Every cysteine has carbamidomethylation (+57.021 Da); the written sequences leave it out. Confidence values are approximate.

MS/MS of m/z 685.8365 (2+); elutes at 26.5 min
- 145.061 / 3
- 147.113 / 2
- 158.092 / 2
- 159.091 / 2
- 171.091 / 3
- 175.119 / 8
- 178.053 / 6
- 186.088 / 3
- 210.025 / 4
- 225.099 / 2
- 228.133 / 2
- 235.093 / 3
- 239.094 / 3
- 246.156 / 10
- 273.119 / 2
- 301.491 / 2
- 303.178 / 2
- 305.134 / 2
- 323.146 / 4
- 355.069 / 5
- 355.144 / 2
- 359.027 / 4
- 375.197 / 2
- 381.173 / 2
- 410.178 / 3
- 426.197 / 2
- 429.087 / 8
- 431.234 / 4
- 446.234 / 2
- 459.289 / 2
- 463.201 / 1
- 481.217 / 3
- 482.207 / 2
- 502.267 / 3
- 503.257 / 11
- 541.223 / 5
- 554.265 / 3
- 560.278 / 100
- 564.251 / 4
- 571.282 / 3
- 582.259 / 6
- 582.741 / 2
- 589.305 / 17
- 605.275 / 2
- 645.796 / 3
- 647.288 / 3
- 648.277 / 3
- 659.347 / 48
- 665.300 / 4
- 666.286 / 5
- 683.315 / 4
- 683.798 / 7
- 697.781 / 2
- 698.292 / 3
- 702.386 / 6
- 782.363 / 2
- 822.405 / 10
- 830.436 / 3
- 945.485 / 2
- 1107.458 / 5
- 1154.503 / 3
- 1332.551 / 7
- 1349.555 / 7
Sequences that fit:
* (-17.03)-QSLNDQISAQQR (highly likely, 90%)
Molecular formula: C55H91N19O22
Theoretical neutral mass: 1369.6586 Da
Intensity explained: 14%
Backbone bonds with an ion: 8 of 11
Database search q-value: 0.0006
Neutral mass: 1369.658 Da
Stretches of unproven order: Q1-N4
Interpreted peaks: {"y1-17": 158.092, "y1": 175.119, "y2": 303.178, "b4": 426.197, "y3": 431.234, "y4": 502.267, "b5": 541.223, "y5": 589.305, "y6": 702.386, "b7": 782.363, "y7": 830.436, "y8": 945.485}

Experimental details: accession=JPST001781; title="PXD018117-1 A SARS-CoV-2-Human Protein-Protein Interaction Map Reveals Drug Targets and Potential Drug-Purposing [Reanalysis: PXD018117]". Tagged SARS-CoV-2 proteins expressed in human cells, affinity purified with interacting host proteins, digested and analysed by LC-MS/MS on a Q Exactive Plus; results processed with MaxQuant. Proteolytic enzyme: trypsin. Acquisition instrument: Q Exactive Plus.